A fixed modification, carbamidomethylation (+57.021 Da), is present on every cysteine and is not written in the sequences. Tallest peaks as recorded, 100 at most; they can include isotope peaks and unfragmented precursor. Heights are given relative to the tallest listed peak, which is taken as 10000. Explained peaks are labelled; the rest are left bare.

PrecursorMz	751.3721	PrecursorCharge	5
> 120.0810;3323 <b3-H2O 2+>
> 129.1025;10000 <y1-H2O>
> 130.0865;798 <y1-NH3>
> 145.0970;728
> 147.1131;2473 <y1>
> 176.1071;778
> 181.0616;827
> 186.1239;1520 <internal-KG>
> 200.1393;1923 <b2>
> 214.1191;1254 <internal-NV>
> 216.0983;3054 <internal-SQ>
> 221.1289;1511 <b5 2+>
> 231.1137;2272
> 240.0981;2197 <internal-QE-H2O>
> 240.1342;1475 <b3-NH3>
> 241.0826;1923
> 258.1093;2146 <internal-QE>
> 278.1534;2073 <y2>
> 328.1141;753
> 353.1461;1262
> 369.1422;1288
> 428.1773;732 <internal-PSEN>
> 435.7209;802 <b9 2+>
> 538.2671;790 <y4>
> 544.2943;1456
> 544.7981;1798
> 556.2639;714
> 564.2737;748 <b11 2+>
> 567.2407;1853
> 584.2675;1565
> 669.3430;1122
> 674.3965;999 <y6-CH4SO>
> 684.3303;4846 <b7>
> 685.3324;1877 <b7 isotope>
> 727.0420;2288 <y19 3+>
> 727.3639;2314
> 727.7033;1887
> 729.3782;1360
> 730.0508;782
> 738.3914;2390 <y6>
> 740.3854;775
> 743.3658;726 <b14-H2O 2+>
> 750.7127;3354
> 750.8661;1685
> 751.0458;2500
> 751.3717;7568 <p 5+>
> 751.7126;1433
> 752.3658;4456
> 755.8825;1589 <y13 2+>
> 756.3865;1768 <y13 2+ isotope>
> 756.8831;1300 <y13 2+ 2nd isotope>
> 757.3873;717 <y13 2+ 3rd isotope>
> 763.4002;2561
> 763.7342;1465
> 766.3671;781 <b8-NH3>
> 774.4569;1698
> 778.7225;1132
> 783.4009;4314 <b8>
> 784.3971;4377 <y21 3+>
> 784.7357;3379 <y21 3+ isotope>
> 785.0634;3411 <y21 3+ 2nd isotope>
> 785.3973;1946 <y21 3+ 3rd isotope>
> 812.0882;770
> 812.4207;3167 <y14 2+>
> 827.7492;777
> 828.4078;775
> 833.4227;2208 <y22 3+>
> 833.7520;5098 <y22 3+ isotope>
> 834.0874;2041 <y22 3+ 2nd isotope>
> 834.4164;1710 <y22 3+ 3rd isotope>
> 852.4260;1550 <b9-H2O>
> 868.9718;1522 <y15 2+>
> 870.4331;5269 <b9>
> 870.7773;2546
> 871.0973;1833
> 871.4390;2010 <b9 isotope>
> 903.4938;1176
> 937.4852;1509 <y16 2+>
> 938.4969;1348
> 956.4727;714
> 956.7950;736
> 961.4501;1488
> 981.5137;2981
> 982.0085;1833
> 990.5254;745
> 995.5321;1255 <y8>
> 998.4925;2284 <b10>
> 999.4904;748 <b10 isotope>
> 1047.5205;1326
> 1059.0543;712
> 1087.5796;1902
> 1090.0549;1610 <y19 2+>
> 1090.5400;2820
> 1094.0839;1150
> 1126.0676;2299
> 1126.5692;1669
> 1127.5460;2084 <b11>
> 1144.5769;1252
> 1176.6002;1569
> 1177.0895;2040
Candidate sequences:
  AKGPSENVSQEQFTASMSHLLKGNSEEKSLM(ox)IMK: secure
PTMs: oxidation on M31
Theoretical neutral mass: 3751.8219 Da
Matched intensity: 59%
Backbone bonds with an ion: 19 of 33
Taxon: Homo sapiens
Precursor neutral mass: 3751.824 Da
Order taken from the database: A1-K2, G3-S5, E6-N7, T14-A15, S16-S18, K22-E26, E27-K28, S29-L30, M31-I32

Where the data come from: Source organism: Homo sapiens. Protease: trypsin. Peptides were fragmented with HCD.